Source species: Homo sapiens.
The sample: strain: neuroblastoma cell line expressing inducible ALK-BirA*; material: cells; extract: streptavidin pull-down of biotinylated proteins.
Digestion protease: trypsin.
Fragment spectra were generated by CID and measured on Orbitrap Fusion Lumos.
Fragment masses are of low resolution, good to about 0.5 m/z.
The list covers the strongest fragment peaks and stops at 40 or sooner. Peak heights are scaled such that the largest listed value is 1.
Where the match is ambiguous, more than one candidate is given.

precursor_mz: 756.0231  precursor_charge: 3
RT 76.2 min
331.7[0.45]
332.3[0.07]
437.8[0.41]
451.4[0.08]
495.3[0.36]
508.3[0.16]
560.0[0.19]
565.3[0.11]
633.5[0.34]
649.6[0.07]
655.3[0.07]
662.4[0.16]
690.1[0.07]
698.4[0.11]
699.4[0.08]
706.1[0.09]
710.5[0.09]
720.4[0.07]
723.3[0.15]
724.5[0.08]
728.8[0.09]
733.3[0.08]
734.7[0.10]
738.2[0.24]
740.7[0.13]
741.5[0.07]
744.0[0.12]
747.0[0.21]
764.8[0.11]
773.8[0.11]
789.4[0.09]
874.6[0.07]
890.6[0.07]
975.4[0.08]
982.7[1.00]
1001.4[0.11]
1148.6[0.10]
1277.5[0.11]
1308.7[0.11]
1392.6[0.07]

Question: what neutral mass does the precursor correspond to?
The expression (m/z − 1.00728) × 3 evaluates to 2265.047 Da.

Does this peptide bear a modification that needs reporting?
Yes - acetylation on the N-terminus and a TMTpro tag on K18.

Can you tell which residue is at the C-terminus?
Lysine, K.

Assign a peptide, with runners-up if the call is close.
[+42.0106]-MEPSGSEQLFEDPDPGGK[+304.2071], probability 99%

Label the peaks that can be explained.
451.4 -> y1+ | 508.3 -> y2+ | 565.3 -> y3+ | 662.4 -> y4+ | 331.7 -> y4++ | 874.6 -> y6+ | 437.8 -> y6++ | 495.3 -> y7++ | 560.0 -> y8++ | 633.5 -> y9++ | 690.1 -> y10++ | 890.6 -> y14++ | 982.7 -> y16++ | 1001.4 -> b9+ | 1148.6 -> b10+ | 1277.5 -> b11+ | 1392.6 -> b12+